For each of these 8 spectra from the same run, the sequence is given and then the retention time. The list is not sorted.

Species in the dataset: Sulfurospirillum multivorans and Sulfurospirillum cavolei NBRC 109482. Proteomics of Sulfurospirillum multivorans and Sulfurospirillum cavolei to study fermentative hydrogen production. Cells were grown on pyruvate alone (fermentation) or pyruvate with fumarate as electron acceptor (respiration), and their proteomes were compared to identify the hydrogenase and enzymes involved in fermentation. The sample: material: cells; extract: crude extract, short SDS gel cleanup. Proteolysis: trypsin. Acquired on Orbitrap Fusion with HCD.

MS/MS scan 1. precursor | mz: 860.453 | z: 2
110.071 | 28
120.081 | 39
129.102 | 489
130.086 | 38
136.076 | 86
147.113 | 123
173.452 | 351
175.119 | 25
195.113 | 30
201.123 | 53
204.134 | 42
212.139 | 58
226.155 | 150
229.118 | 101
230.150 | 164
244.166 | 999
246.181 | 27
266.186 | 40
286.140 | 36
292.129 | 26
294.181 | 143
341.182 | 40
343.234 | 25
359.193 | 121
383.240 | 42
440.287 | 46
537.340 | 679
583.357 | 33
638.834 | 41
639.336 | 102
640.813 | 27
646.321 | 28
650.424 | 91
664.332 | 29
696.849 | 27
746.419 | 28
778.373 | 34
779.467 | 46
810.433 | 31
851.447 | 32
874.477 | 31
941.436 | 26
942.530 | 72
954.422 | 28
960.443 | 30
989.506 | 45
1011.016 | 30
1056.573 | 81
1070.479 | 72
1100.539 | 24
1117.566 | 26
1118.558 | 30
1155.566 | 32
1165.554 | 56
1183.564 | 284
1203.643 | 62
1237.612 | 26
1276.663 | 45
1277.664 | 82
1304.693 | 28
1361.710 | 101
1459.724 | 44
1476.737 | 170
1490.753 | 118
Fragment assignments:
120.081	immonium F
129.102	y1-H2O
130.086	y1-NH3
136.076	immonium Y
147.113	y1
195.113	internal-PP
212.139	b2-H2O
226.155	y2-H2O
230.150	b2
244.166	y2
294.181	internal-PPV
341.182	b3-H2O
343.234	y3
359.193	b3
440.287	y4
537.340	y5
640.813	b11(2+)
646.321	b6-H2O
650.424	y6
664.332	b6
778.373	b7
779.467	y7
851.447	prec-H2O(2+)
941.436	b8
942.530	y8
1056.573	y9
1070.479	b9
1155.566	a10
1165.554	b10-H2O
1183.564	b10
1203.643	y10
1304.693	y11
1361.710	y12
1476.737	b13
1490.753	y13
Proposed peptides:
* TKEGTFNYELPPVPK	high
tR = 47.5 min

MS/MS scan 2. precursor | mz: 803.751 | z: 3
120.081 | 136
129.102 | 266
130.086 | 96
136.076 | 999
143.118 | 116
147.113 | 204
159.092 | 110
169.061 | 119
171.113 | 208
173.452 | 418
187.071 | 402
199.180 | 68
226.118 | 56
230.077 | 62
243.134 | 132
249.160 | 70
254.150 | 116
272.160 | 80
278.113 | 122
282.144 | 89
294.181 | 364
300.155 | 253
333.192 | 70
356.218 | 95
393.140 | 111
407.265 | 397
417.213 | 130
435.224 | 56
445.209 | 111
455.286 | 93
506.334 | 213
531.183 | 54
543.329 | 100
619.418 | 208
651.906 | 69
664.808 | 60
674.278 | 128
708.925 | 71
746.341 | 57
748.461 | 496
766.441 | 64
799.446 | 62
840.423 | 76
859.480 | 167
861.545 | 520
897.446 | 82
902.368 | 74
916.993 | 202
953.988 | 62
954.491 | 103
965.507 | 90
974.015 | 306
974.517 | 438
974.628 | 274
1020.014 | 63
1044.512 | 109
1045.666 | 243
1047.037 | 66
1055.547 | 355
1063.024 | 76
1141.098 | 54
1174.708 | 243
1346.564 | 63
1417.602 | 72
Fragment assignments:
120.081	immonium F
129.102	y1-H2O
130.086	y1-NH3
136.076	immonium Y
143.118	internal-GL-CO
147.113	y1
159.092	immonium W
169.061	b2-H2O
171.113	internal-GL
187.071	b2
230.077	internal-ND
243.134	internal-LE
272.160	a3
278.113	internal-YN
282.144	b3-H2O
294.181	y2
300.155	b3
356.218	internal-LLE
393.140	internal-YND
407.265	y3
445.209	b4-H2O
455.286	internal-LELV
506.334	y4
531.183	internal-NDWD
619.418	y5
651.906	y11(2+)
674.278	b6-H2O
708.925	y12(2+)
748.461	y6
766.441	y13(2+)
859.480	y14(2+)
861.545	y7
916.993	y15(2+)
965.507	y16-NH3(2+)
974.015	y16(2+)
974.517	y16(2+)+i
974.628	y8
1045.666	y9
1047.037	y17-NH3(2+)
1055.547	y17(2+)
1174.708	y10
1346.564	b11-H2O
1417.602	b12-H2O
Proposed peptides:
* EGLYNDWDNKEALLELVLFK	high
tR = 91.0 min

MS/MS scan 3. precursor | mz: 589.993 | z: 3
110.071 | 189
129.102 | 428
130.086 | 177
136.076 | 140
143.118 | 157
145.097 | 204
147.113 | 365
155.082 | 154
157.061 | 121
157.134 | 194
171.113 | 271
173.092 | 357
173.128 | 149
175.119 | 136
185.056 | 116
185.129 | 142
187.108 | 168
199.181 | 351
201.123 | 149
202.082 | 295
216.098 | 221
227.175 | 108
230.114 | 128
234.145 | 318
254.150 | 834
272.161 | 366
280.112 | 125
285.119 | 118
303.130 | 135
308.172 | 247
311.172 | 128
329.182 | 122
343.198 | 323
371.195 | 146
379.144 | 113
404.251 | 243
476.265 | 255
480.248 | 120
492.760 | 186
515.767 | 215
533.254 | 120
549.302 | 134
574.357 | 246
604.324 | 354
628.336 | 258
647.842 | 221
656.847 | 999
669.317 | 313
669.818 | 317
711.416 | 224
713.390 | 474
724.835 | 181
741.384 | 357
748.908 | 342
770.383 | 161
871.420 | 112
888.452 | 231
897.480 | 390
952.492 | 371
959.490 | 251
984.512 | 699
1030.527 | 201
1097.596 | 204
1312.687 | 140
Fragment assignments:
110.071	immonium H
129.102	y1-H2O
130.086	y1-NH3
143.118	internal-VA-CO
145.097	a2
147.113	y1
155.082	b2-H2O
157.134	internal-AL-CO
171.113	internal-VA
173.092	b2
173.128	internal-TV-CO
185.129	internal-AL
201.123	internal-TV
216.098	internal-GGT
234.145	y2
254.150	b3-H2O
272.161	b3
308.172	internal-HGI
329.182	internal-LGGT
343.198	b4
404.251	y4
492.760	y10(2+)
549.302	y11(2+)
574.357	y6
628.336	y13(2+)
647.842	y14-H2O(2+)
656.847	y14(2+)
711.416	y7
713.390	y15(2+)
748.908	y16(2+)
897.480	y9
984.512	y10
1097.596	y11
1312.687	y14
Proposed peptides:
* ATVALGGTLSGEHGIGLSK	high
Looks chimeric with: SNTQC(cam)FAAFHQGMLR (3+, m/z 589.94): y1 175.119, b2 202.082, b3 303.130, y4 476.265, y5 604.324, y6 741.384, y7 888.452, y8 959.490, y9 1030.527
tR = 46.3 min

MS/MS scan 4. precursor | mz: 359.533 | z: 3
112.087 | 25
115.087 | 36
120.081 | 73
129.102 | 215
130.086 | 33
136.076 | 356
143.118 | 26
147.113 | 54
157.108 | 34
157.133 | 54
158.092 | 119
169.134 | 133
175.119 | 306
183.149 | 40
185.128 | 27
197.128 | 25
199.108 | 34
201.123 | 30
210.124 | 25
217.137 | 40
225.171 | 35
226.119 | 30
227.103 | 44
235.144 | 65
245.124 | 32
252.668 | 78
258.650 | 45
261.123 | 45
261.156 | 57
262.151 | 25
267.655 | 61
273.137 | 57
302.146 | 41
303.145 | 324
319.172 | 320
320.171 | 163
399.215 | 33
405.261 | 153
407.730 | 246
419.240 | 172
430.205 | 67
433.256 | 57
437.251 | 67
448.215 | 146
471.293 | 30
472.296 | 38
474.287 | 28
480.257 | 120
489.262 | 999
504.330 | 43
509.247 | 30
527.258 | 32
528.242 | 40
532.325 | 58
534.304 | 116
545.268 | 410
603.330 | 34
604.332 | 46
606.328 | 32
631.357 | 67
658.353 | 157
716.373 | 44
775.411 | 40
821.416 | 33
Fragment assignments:
112.087	immonium R-NH3
136.076	immonium Y
157.108	y1-H2O
158.092	y1-NH3
175.119	y1
199.108	internal-PE-CO
210.124	b3(2+)
227.103	internal-PE
235.144	a2
262.151	y2
273.137	y5(2+)
302.146	y3-NH3
319.172	y3
320.171	internal-YR
399.215	b7-H2O(2+)
407.730	y7(2+)
419.240	b3
430.205	y4-H2O
433.256	internal-YRI
448.215	y4
480.257	y8-H2O(2+)
489.262	y8(2+)
504.330	a4
527.258	y5-H2O
528.242	y5-NH3
532.325	b4
545.268	y5
658.353	y6
Proposed peptides:
* VYRIPEGSR	high
tR = 22.8 min

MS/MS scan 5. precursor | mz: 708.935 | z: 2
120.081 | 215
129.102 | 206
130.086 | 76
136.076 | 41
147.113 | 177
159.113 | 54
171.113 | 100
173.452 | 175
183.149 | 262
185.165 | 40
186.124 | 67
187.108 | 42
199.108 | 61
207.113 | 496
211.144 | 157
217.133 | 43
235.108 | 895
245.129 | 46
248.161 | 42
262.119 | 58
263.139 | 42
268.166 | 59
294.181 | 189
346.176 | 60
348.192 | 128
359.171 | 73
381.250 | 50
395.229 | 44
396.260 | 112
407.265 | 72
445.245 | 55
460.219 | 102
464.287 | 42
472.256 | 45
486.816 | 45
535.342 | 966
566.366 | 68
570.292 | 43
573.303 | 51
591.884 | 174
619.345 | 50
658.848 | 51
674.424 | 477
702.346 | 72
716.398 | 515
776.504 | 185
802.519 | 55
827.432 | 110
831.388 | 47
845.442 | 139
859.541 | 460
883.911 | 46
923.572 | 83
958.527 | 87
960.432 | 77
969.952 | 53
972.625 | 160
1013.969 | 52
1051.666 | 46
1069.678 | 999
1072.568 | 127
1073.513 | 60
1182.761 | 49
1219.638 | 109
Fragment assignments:
120.081	immonium F
129.102	y1-H2O
130.086	y1-NH3
147.113	y1
171.113	internal-IG
183.149	internal-LP-CO
186.124	internal-GK
207.113	a2
211.144	internal-LP
235.108	b2
268.166	internal-PIG
294.181	y2
348.192	b3
381.250	internal-LPIG
396.260	internal-PIGK
407.265	y3
445.245	b4
464.287	y4
486.816	y9(2+)
535.342	y10(2+)
591.884	y11(2+)
674.424	y6
802.519	y7
859.541	y8
972.625	y9
1069.678	y10
1182.761	y11
Proposed peptides:
* SFLPIGKPLGIFK	high
Looks chimeric with: TPFNIEPPDFLK (2+, m/z 709.37): b2 199.108, b3 346.176, b4 460.219, b5 573.303, y5 619.345, b6 702.346, y6 716.398, y7 845.442, y8 958.527, y9 1072.568, y10 1219.638
tR = 72.0 min

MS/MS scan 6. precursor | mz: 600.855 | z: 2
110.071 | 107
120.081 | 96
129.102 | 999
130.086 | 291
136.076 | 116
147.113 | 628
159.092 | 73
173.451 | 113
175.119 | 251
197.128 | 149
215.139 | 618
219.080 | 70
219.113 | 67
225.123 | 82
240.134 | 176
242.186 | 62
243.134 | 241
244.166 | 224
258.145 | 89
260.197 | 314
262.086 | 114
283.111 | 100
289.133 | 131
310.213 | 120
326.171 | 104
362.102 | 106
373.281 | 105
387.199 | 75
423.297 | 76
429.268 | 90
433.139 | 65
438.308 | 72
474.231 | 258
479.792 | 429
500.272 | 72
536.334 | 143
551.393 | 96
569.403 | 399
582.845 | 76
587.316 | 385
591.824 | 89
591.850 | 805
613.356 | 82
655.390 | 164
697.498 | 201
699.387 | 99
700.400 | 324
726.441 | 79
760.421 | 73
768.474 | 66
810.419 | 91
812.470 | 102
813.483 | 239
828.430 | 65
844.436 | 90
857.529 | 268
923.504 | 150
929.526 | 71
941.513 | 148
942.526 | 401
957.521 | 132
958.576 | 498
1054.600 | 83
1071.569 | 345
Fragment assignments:
129.102	y1-H2O
130.086	y1-NH3
147.113	y1
197.128	internal-PV
215.139	a2
225.123	b2-H2O
242.186	y2-H2O
243.134	b2
260.197	y2
262.086	internal-TC(cam)
289.133	internal-C(cam)K
310.213	internal-PVL
326.171	b3-H2O
373.281	y3
423.297	internal-PVLL
429.268	y7(2+)
438.308	internal-KPVL
479.792	y8(2+)
536.334	y9(2+)
569.403	y5
591.850	prec-H2O(2+)
697.498	y6
810.419	b7-H2O
828.430	b7
857.529	y7
923.504	b8-H2O
941.513	b8
958.576	y8
1054.600	b9
Proposed peptides:
* ELTC(cam)KPVLLK	high
Looks chimeric with: KEELLLSPDR (2+, m/z 600.34): y1 175.119, b2 258.145, y3 387.199, y4 474.231, b4 500.272, y5 587.316, b5 613.356, y6 700.400, b6 726.441, y7 813.483, y8 942.526, y9 1071.569
tR = 33.4 min

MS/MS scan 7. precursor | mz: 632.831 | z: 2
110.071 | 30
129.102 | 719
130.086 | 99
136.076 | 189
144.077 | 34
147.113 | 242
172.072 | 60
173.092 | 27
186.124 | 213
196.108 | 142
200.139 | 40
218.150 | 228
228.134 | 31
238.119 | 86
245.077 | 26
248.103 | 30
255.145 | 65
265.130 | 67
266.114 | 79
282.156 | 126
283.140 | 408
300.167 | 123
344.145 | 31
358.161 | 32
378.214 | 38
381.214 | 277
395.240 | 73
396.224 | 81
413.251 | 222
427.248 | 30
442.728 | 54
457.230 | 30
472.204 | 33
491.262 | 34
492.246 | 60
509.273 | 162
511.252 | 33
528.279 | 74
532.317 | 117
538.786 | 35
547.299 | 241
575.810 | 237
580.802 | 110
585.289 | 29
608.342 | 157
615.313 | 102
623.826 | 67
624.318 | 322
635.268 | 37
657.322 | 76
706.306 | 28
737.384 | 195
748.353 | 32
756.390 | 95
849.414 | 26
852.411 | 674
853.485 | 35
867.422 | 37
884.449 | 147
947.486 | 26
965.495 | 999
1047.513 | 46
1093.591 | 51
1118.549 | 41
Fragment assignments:
129.102	y1-H2O
130.086	y1-NH3
136.076	immonium Y
144.077	a2
147.113	y1
172.072	b2
186.124	internal-GK
200.139	y2-H2O
218.150	y2
228.134	internal-VQ
245.077	internal-DE
282.156	b3-H2O
283.140	b3-NH3
300.167	b3
344.145	internal-DEV
358.161	internal-LDE
381.214	y3
395.240	b4-H2O
396.224	b4-NH3
413.251	b4
442.728	b8(2+)
457.230	internal-LDEV
472.204	internal-DEVQ
491.262	y4-H2O
492.246	y4-NH3
509.273	y4
511.252	b5-NH3
528.279	b5
538.786	y9-NH3(2+)
547.299	y9(2+)
575.810	y10(2+)
608.342	y5
623.826	prec-H2O(2+)
624.318	prec-NH3(2+)
657.322	b6
737.384	y6
756.390	b7
852.411	y7
867.422	b8-NH3
884.449	b8
947.486	y8-H2O
965.495	y8
1047.513	b9
1093.591	y9
1118.549	b10
Proposed peptides:
* NGKLDEVQYAK	high
tR = 23.5 min

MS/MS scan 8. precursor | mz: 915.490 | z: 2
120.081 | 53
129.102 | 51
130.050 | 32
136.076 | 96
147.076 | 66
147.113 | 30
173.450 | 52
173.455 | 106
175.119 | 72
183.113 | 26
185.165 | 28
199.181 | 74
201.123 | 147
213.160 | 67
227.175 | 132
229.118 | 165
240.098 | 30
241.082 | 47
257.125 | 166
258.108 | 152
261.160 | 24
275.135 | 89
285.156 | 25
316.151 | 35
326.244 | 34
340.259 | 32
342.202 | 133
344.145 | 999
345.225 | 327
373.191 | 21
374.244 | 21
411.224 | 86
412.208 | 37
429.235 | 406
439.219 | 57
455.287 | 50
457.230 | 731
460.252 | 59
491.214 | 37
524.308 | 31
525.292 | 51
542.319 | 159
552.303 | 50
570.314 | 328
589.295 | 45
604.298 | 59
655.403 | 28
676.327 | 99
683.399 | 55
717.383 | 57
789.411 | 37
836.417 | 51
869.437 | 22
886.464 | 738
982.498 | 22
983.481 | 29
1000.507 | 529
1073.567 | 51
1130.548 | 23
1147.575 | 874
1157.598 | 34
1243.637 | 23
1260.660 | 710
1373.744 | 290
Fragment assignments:
120.081	immonium F
175.119	y1
199.181	internal-II-CO
201.123	a2
227.175	internal-II
229.118	b2
261.160	internal-IF
316.151	a3
340.259	internal-III
342.202	internal-DII
344.145	b3
345.225	y3
374.244	internal-IIF
429.235	a4
439.219	b4-H2O
455.287	internal-DIII
457.230	b4
460.252	y4
542.319	a5
552.303	b5-H2O
570.314	b5
589.295	y5
655.403	a6
676.327	y6
683.399	b6
789.411	y7
869.437	y8-NH3
886.464	y8
982.498	y9-H2O
983.481	y9-NH3
1000.507	y9
1130.548	y10-NH3
1147.575	y10
1243.637	y11-NH3
1260.660	y11
1373.744	y12
Proposed peptides:
* LDDIIIFNPLSEDGLR	high
tR = 84.2 min